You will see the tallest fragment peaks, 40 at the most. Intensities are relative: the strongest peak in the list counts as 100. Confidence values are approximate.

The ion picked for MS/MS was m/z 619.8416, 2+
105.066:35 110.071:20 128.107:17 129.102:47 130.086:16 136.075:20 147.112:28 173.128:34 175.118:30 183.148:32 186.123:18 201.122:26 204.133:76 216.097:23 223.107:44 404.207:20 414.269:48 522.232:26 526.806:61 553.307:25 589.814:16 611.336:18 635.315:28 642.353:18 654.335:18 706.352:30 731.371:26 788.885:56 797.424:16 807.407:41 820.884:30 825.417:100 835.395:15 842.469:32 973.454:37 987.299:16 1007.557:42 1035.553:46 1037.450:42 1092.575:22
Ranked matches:
- RPIADNASPIGK (prob. 0.90)
Monoisotopic mass: 1237.6779 Da | Mass error: -7.5 ppm | Cleavages seen: 4 of 11 | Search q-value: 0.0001 | Neutral mass: 1237.669 Da
Explained peaks: 147.112 -> y1; 204.133 -> y2; 414.269 -> y4; 553.307 -> b5; 825.417 -> b8; 1035.553 -> b10; 1092.575 -> b11; 129.102 -> y1-H2O; 130.086 -> y1-NH3; 186.123 -> y2-H2O; 807.407 -> b8-H2O; 404.207 -> b8-H2O++; 797.424 -> a8; 1007.557 -> a10; 611.336 -> precursor-NH3++

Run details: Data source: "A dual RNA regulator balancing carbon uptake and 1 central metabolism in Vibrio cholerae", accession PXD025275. In terms of species, the sample is from Vibrio cholerae O1 biovar El Tor str. N16961. Recorded for this sample: material: cell lysate immunoprecipitate; genotype: wild type with SPA-tagged vcdP over-expression plasmid; treatment: anti-FLAG pull-down; medium: LB; time: mid-log phase. Proteins were subjected to digestion with trypsin. The instrument in this experiment was Q Exactive Plus; ions were fragmented by HCD.